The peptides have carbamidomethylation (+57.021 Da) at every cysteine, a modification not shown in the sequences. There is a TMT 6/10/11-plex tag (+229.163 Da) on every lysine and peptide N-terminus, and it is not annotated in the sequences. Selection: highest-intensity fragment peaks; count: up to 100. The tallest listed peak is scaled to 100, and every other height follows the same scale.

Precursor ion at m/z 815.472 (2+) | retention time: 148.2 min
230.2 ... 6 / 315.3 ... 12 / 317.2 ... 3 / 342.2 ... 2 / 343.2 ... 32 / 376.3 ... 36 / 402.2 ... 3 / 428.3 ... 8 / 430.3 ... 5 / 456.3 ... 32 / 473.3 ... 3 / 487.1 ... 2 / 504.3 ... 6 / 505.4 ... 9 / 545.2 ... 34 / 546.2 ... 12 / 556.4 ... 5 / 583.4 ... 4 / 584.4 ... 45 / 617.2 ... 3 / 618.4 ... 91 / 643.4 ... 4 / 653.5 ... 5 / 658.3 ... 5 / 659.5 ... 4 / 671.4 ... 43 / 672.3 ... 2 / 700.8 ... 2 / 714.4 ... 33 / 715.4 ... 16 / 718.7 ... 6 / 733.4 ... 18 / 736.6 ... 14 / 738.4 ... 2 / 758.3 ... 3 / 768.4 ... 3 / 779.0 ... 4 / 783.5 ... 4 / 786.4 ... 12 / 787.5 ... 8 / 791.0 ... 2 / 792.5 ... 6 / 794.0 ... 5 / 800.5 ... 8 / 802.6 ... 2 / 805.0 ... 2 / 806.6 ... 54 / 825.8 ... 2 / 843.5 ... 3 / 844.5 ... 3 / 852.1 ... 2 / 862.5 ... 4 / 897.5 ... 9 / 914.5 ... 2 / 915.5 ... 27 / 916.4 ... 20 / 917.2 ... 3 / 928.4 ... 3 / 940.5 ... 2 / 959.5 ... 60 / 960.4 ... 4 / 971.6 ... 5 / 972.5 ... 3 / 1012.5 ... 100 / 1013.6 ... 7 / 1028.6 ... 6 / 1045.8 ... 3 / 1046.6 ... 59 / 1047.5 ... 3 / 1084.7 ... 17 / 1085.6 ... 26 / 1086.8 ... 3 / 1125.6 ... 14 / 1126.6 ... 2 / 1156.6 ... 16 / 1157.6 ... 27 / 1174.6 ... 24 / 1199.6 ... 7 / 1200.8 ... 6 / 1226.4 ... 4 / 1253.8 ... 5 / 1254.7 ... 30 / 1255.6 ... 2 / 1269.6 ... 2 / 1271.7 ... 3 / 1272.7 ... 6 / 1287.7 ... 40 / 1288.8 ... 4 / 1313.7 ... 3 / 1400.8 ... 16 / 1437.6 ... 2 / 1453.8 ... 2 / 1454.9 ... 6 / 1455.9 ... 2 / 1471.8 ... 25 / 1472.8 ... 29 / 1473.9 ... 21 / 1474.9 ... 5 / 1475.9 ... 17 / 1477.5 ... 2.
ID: LIQSPEDLEK
Est. probability: 0.99
Other contenders: none
Chemical formula: C67[13C]8H126N14[15N]2O23
Theoretical neutral mass: 1628.9391 Da
Intensity explained: 62%
Observed mass: 1628.929 Da
Stretches of unproven order: none
Fragment annotation: 376.3 is y1; 505.4 is y2; 618.4 is y3; 733.4 is y4; 862.5 is y5; 959.5 is y6; 1046.6 is y7; 1174.6 is y8; 1287.7 is y9; 343.2 is b1; 456.3 is b2; 584.4 is b3; 671.4 is b4; 768.4 is b5; 897.5 is b6; 1012.5 is b7; 1125.6 is b8; 1254.7 is b9; 844.5 is y5-H2O; 1028.6 is y7-H2O; 1156.6 is y8-H2O; 1157.6 is y8-NH3; 653.5 is b4-H2O; 315.3 is a1; 428.3 is a2; 556.4 is a3; 643.4 is a4; 806.6 is p-H2O^2; 672.3 is b4 M+1; 960.4 is y6 M+1; 1013.6 is b7 M+1; 1047.5 is y7 M+1; 1126.6 is b8 M+1; 1255.6 is b9 M+1; 1288.8 is y9 M+1

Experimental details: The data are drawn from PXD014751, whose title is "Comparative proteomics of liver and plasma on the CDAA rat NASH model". This one is from Rattus norvegicus. Digestion of the proteins employed trypsin. Fragment spectra were generated by CID and measured on Orbitrap Fusion Lumos. Fragment tolerance: 0.5 m/z.